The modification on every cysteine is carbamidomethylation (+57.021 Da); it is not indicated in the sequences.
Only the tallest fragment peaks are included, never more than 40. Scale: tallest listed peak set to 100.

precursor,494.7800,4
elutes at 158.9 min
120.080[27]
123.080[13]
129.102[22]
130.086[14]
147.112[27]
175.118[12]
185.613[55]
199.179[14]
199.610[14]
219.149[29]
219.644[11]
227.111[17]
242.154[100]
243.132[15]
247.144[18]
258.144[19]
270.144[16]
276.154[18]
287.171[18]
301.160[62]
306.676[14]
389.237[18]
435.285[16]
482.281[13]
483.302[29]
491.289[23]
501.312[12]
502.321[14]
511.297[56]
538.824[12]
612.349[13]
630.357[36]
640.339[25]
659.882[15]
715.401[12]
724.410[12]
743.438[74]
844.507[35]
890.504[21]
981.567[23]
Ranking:
1. SRGPLEELLHTLQLLEK: probable
Formula: C88H150N24O27
Calculated mass: 1975.1102 Da
Precursor mass error: -9.8 ppm
Protein match: Centrosomal protein of 131 kDa (CEP131, Q9UPN4)
Residues: 453-469
Neutral mass: 1975.091 Da
Peak labels: 129.102 y1-H2O | 130.086 y1-NH3 | 147.112 y1 | 199.610 b4(2+) | 227.111 b2-NH3 | 243.132 int. LE | 247.144 b5-H2O(2+) | 258.144 y2-H2O | 276.154 y2 | 301.160 b3 | 389.237 y3 | 482.281 y8-H2O(2+) | 483.302 a5 | 491.289 y8(2+) | 502.321 y4 | 511.297 b5 | 538.824 y9-H2O(2+) | 630.357 y16(3+) | 640.339 b6 | 659.882 y11-H2O(2+) | 724.410 y12-H2O(2+) | 844.507 y7 | 981.567 y8

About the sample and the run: Organism(s): Homo sapiens. Experimental condition: run type: fraction series; strain: HEK293; material: cells; dose: 1 mg peptide; fraction: 03. enzyme=trypsin. Dissociation method: HCD.